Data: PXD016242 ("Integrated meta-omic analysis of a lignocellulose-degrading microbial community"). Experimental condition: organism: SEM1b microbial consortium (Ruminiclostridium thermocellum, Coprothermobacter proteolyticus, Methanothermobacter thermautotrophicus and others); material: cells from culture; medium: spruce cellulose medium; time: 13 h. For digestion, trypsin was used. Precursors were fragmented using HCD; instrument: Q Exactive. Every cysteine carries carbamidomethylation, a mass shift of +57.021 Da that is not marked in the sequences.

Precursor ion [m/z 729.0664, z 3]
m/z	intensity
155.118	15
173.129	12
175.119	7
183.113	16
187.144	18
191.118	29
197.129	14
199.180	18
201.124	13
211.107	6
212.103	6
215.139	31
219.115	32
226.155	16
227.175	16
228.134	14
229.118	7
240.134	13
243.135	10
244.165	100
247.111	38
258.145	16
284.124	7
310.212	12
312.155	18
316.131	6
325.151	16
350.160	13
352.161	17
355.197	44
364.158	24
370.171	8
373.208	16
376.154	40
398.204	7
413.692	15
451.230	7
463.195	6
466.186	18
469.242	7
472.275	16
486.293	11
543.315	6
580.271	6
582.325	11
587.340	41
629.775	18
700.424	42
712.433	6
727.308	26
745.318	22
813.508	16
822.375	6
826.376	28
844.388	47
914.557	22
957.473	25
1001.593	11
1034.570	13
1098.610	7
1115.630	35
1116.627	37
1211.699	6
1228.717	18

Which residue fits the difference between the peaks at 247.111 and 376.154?
A gap of 129.043 fits glutamate (E), residue mass 129.043.

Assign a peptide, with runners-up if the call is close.
M[+15.9949]VEPNGTVILNSTLITLEPK (high, 99%)

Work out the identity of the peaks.
244.165  y_2
373.208  y_3
486.293  y_4
587.340  y_5
700.424  y_6
813.508  y_7
914.557  y_8
1001.593  y_9
1115.630  y_10
1228.717  y_11
247.111  b_2
376.154  b_3
745.318  b_7
844.388  b_8
957.473  b_9
226.155  y_2-H2O
355.197  y_3-H2O
1098.610  y_10-NH3
1211.699  y_11-NH3
183.113  b_2-CH4SO
312.155  b_3-CH4SO
580.271  b_6-CH4SO
727.308  b_7-H2O
826.376  b_8-H2O
219.115  a_2
173.129  int(TV-CO)
187.144  int(TL-CO)
197.129  int(TL-H2O)
199.180  int(IL-CO)
201.124  int(TV)
211.107  int(VE-H2O)
212.103  int(PN)
215.139  int(TL)
227.175  int(IL)
228.134  int(LN)
229.118  int(VE)
240.134  int(GTV-H2O)
243.135  int(LE)
258.145  int(GTV)
370.171  int(PNGT)
469.242  int(PNGTV)
582.325  int(PNGTVI)
1116.627  y_10 M+1